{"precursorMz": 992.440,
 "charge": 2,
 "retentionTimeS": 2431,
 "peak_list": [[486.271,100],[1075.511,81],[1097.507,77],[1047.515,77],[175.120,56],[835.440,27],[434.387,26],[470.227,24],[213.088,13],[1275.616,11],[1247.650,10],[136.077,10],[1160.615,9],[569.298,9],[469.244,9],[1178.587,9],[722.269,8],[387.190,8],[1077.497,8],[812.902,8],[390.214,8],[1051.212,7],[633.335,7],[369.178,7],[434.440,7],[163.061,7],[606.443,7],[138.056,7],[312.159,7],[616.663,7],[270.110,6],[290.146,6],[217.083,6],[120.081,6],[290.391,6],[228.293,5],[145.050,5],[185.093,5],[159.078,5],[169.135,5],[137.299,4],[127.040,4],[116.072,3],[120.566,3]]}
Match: TC[Carbamidomethyl]Q[Deamidated]C[Carbamidomethyl]SVSLPDTTFPVDR
Match confidence: 0.50
Runners-up: TC[Carbamidomethyl]QC[Carbamidomethyl]SVSLPDTTFPVDR as its M+1 isotope, probability 0.40
A deamidated peptide is hard to tell from a heavier isotope of the unmodified one.
Source protein: Olfactomedin-4 (OLFM4, Q6UX06)
Organism: Homo sapiens
Peaks accounted for (best match):
ion	m/z
y4	486.271
y9	1047.515
y1	175.120
y7	835.440
internal PD	213.088
y11	1247.650
y10	1160.615
y4-NH3	469.244
y5	633.335
internal PVD	312.159
y2	290.146
internal DT	217.083
imm F	120.081
internal PD-CO	185.093

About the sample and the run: Derived from Homo sapiens. The peptide ions were fragmented by HCD.